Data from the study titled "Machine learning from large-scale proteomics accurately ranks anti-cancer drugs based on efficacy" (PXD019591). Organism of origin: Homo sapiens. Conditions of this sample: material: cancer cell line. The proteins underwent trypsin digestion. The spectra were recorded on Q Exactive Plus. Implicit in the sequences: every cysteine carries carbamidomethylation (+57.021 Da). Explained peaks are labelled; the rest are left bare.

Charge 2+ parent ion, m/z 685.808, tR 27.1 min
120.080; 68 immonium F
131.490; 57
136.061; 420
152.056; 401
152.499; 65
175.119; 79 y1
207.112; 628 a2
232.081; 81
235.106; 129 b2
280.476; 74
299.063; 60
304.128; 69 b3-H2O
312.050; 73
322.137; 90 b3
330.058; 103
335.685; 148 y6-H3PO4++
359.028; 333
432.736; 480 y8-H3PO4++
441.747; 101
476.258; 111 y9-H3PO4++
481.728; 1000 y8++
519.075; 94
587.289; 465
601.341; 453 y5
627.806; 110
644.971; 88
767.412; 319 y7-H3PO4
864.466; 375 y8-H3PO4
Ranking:
#1 SFSSPPS[Phospho]PSNKR, 0.99
Modified residues: phosphorylation on S7; Chemical formula: C55H88N17O22P; Bond coverage: 5 of 11; Protein: Uncharacterized protein C6orf132 (C6orf132, Q5T0Z8); Protein positions: 963-974; Species: Homo sapiens